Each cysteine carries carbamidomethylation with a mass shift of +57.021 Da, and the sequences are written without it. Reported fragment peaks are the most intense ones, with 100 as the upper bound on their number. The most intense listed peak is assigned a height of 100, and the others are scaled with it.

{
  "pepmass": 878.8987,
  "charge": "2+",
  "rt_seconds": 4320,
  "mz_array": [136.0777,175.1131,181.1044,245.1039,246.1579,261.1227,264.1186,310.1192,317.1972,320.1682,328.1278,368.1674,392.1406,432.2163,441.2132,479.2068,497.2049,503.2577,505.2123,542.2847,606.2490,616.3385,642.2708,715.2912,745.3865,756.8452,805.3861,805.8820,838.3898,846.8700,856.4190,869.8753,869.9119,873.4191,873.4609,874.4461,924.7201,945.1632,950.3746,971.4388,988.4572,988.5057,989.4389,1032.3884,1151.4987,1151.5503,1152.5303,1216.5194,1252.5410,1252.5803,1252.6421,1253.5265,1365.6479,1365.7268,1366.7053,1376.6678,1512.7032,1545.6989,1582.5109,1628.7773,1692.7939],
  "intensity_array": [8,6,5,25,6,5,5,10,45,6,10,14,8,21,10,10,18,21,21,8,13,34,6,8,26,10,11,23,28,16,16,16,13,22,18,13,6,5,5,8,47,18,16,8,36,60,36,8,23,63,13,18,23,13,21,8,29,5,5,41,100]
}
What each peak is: y11 = 1252.5803, y10 = 1151.5503, y9 = 988.4572, y3 = 317.1972, y6 = 616.3385, y13 = 1512.7032, y7 = 745.3865, y12 = 1365.6479, y4 = 432.2163, y5 = 503.2577, b4 = 505.2123, y8-NH3 = 856.4190, parent-H2O²⁺ = 869.8753, y14²⁺ = 805.3861, y13²⁺ = 756.8452, b4-CH4SO = 441.2132, immonium Y = 136.0777, y9-NH3 = 971.4388, y2 = 246.1579
ID: M(+15.99)PM(+15.99)LTYDQELADAAR
Assignment confidence: 99%
Modifications: oxidation on M1 and oxidation on M3
Chemical formula: C73H117N19O27S2
Monoisotopic mass: 1755.7808 Da
Error: +1.2 ppm
Source protein: SCP domain-containing protein (D915_004622, A0A4E0S197)
Species: Fasciola hepatica
Precursor neutral mass: 1755.783 Da
Order taken from the database: D7-Q8, A14-R15

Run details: The sample was taken from Fasciola hepatica. Experimental condition: material: extracellular vesicles from excretory-secretory products; time: adult stage, 5 h culture; extract: gravity flow dialysis isolation. enzyme=trypsin.